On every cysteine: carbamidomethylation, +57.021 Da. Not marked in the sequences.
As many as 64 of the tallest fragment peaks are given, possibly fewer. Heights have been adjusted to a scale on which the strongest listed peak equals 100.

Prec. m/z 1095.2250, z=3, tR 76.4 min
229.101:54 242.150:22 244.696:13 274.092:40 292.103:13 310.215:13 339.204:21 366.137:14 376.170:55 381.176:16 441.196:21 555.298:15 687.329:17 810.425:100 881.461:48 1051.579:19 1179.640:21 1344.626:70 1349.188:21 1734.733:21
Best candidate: VLPMFPIDDVFLGMCLQQQGLAPGTHSGVR, 60%
Observed mass: 3282.653 Da
Explained peaks:
- y5, 555.30
- y8, 810.43
- y9, 881.46
- y11, 1051.58
- y12, 1179.64
- b3, 310.22
- GLA internal, 242.15
- GLAP internal, 339.20
- PMF internal, 376.17

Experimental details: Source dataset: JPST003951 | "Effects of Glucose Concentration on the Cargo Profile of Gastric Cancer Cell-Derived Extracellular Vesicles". Sample from Mus musculus. Recorded for this sample: strain: GAN-KP gastric cancer cells; material: extracellular vesicles from conditioned medium. Proteolytic enzyme: trypsin. Acquired on Q Exactive.